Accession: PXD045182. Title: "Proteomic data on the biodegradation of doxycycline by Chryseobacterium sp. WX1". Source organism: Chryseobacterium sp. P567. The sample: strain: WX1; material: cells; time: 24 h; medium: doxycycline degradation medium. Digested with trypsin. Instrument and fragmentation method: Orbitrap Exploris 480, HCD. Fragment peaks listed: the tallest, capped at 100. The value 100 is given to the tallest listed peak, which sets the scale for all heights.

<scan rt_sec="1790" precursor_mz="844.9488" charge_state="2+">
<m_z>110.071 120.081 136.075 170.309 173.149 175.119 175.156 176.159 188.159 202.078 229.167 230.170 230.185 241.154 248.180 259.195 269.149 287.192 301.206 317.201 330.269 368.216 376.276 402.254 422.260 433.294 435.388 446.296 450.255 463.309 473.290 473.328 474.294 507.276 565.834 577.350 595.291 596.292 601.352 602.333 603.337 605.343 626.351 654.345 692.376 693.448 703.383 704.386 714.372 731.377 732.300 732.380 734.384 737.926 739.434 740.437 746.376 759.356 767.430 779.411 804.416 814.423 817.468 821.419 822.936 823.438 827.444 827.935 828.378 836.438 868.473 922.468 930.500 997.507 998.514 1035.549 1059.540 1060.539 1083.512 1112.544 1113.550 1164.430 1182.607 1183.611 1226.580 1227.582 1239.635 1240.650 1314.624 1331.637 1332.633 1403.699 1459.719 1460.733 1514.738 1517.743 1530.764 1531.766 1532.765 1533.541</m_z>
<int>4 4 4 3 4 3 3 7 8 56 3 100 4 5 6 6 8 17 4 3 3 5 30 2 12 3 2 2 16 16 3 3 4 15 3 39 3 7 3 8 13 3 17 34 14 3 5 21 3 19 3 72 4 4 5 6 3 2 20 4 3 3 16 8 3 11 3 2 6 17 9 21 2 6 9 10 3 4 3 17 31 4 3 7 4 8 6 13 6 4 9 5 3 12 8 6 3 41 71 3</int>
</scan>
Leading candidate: [TMT6plex]-GYGFITEDNSK[TMT6plex] (confidence 99%)
Formula: C70[13C]8H119N15[15N]2O24
Mass error: +0.4 ppm
Cleavages seen: 10 of 10
Order not fixed by the main ion series: none
Fragment matches:
- y1, 376.276
- y2, 463.309
- y3, 577.350
- y4, 692.376
- y5, 821.419
- y6, 922.468
- y7, 1035.549
- y8, 1182.607
- y9, 1239.635
- b1, 287.192
- b2, 450.255
- b3, 507.276
- b4, 654.345
- b5, 767.430
- b6, 868.473
- b7, 997.507
- b8, 1112.544
- b9, 1226.580
- a1, 259.195
- a2, 422.260
- a4, 626.351
- a5, 739.434
- parent-NH3^2, 836.438
- immonium F, 120.081
- immonium Y, 136.075
- cleaved tag, 230.170